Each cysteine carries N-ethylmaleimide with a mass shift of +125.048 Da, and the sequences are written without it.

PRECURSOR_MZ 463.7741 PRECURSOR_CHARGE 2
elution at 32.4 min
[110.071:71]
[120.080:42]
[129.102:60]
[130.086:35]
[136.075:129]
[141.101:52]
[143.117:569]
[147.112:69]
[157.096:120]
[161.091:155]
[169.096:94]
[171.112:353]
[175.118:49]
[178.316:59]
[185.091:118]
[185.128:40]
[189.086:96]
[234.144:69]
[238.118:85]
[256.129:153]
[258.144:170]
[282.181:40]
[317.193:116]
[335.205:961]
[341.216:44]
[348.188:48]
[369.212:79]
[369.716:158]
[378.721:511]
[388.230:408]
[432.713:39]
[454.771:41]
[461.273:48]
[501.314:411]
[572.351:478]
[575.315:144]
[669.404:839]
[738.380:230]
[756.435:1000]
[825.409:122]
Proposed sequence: AVSPALAAAR (prob. 0.99)
Calculated monoisotopic mass: 925.5345 Da; Error: -0.9 ppm; Explained intensity: 82%; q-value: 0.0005; Observed mass: 925.534 Da
Peak assignments:
- y8+, 756.435
- y7++, 335.205
- y7+, 669.404
- a2+, 143.117
- y8++, 378.721
- y6+, 572.351
- y5+, 501.314
- y4+, 388.230
- b2+, 171.112
- b3+, 258.144
- y8-H2O++, 369.716
- int. SPA, 256.129
- int. SP-CO, 157.096
- int. SP, 185.091
- y3+, 317.193
- int. PA, 169.096
- int. SPA-H2O, 238.118
- int. SPAL, 369.212
- int. PA-CO, 141.101
- y1+, 175.118
- prec-H2O++, 454.771
- int. PAL, 282.181
- int. AL, 185.128

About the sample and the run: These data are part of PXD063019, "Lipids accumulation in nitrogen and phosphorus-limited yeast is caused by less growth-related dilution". Species in the dataset: Yarrowia lipolytica and Rhodotorula toruloides. Experimental condition: strain: IFO0880; material: cells; method: label-free data-dependent acquisition, Orbitrap Fusion Lumos. Digestion of the proteins employed trypsin. Which fragmentation method? HCD.